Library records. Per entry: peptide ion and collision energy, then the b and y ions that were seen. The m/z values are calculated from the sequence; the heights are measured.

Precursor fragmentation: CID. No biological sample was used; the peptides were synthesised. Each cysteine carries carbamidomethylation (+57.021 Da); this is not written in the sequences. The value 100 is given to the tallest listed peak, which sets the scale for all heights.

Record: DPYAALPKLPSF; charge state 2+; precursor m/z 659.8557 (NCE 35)
253.118 ... 2.0 <y2> / 350.171 ... 27.0 <y3> / 376.150 ... 8.0 <b3> / 428.732 ... 1.0 <b8++> / 447.187 ... 17.0 <b4> /
463.255 ... 3.0 <y4> / 518.225 ... 28.0 <b5> / 533.800 ... 5.0 <b10++> / 553.816 ... 1.0 <y10++> / 577.316 ... 9.0 <b11++> /
591.350 ... 4.0 <y5> / 602.342 ... 3.0 <y11++> / 631.309 ... 85.0 <b6> / 688.403 ... 100.0 <y6> / 728.361 ... 2.0 <b7> /
801.487 ... 26.0 <y7> / 856.456 ... 2.0 <b8> / 872.524 ... 29.0 <y8> / 943.561 ... 9.0 <y9> / 969.540 ... 52.0 <b9> /
1106.625 ... 2.0 <y10> / 1153.625 ... 4.0 <b11>

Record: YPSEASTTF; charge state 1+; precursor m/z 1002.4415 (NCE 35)
348.155 ... 10.0 <b3> / 455.214 ... 1.7 <y4> / 477.198 ... 36.7 <b4> / 526.251 ... 3.3 <y5> / 548.235 ... 100.0 <b5> /
635.267 ... 45.0 <b6> / 655.293 ... 16.7 <y6> / 736.315 ... 50.0 <b7> / 742.325 ... 6.7 <y7> / 837.362 ... 63.3 <b8> /
839.378 ... 33.3 <y8>

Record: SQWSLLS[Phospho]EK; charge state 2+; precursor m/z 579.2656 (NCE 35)
216.098 ... 36.0 <b2> / 276.155 ... 2.0 <y2> / 378.681 ... 2.0 <y6++> / 402.177 ... 17.0 <b3> / 443.154 ... 57.0 <y3> /
471.720 ... 7.0 <y7++> / 489.209 ... 5.0 <b4> / 535.750 ... 8.0 <y8++> / 556.238 ... 25.0 <y4> / 602.293 ... 4.0 <b5> /
669.322 ... 7.0 <y5> / 715.377 ... 18.0 <b6> / 756.354 ... 37.0 <y6> / 942.433 ... 100.0 <y7> / 1011.418 ... 2.0 <b8>

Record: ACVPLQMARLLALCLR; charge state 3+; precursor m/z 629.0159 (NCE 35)
232.075 ... 6.0 <b2> / 331.143 ... 7.0 <b3> / 448.234 ... 3.0 <y3> / 507.816 ... 1.0 <y8++> / 514.262 ... 2.0 <b9++> /
543.334 ... 1.0 <y9++> / 561.318 ... 5.0 <y4> / 570.804 ... 6.0 <b10++> / 608.854 ... 2.0 <y10++> / 662.865 ... 6.0 <b12++> /
672.884 ... 1.0 <y11++> / 719.407 ... 3.0 <b13++> / 745.439 ... 1.0 <y6> / 777.952 ... 100.0 <y13++> / 799.422 ... 2.0 <b14++> /
827.486 ... 33.0 <y14++>

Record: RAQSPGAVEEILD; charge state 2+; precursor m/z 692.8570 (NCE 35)
247.129 ... 4.0 <y2> / 356.204 ... 3.0 <b3> / 360.213 ... 1.0 <y3> / 443.236 ... 7.0 <b4> / 448.733 ... 2.0 <b9++> /
489.255 ... 2.0 <y4> / 513.254 ... 20.0 <b10++> / 569.796 ... 55.0 <b11++> / 618.298 ... 18.0 <y5> / 626.338 ... 100.0 <b12++> /
668.347 ... 6.0 <b7> / 717.367 ... 3.0 <y6> / 767.416 ... 10.0 <b8> / 896.458 ... 6.0 <b9> / 942.478 ... 7.0 <y9> /
1025.501 ... 16.0 <b10> / 1029.510 ... 3.0 <y10> / 1138.585 ... 20.0 <b11>

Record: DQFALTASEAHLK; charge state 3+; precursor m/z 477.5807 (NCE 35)
244.093 ... 12.0 <b2> / 342.687 ... 2.0 <y6++> / 378.206 ... 3.0 <y7++> / 391.161 ... 2.0 <b3> / 428.730 ... 5.0 <y8++> /
468.293 ... 2.0 <y4> / 485.272 ... 5.0 <y9++> / 520.790 ... 12.0 <y10++> / 594.325 ... 100.0 <y11++> / 597.336 ... 1.0 <y5> /
684.367 ... 3.0 <y6> / 755.405 ... 2.0 <y7> / 856.452 ... 1.0 <y8>

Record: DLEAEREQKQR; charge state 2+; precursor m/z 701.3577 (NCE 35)
358.161 ... 1.0 <b3> / 422.741 ... 13.0 <y6++> / 431.272 ... 2.0 <y3> / 487.262 ... 1.0 <y7++> / 522.781 ... 26.0 <y8++> /
559.331 ... 6.0 <y4> / 587.302 ... 3.0 <y9++> / 614.302 ... 6.0 <b10++> / 643.844 ... 100.0 <y10++> / 688.374 ... 4.0 <y5> /
714.342 ... 2.0 <b6> / 843.384 ... 6.0 <b7> / 844.475 ... 2.0 <y6> / 971.443 ... 3.0 <b8> / 1099.538 ... 5.0 <b9> /
1227.596 ... 5.0 <b10>

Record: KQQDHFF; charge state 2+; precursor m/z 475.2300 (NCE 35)
166.086 ... 12.0 <y1> / 257.161 ... 3.0 <b2> / 313.155 ... 49.0 <y2> / 319.156 ... 40.0 <b5++> / 347.153 ... 2.0 <y5++> /
385.219 ... 4.0 <b3> / 392.690 ... 96.0 <b6++> / 411.182 ... 8.0 <y6++> / 450.214 ... 14.0 <y3> / 500.246 ... 11.0 <b4> /
565.241 ... 8.0 <y4> / 637.305 ... 100.0 <b5> / 693.299 ... 9.0 <y5> / 784.374 ... 7.0 <b6> / 821.358 ... 24.0 <y6>

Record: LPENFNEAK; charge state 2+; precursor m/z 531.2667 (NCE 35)
211.144 ... 2.0 <b2> / 218.150 ... 6.0 <y2> / 340.187 ... 1.0 <b3> / 461.235 ... 3.0 <y4> / 474.725 ... 100.0 <y8++> /
608.304 ... 3.0 <y5> / 722.347 ... 7.0 <y6> / 844.384 ... 9.0 <b7> / 851.389 ... 13.0 <y7> / 915.421 ... 1.0 <b8> /
948.442 ... 6.0 <y8>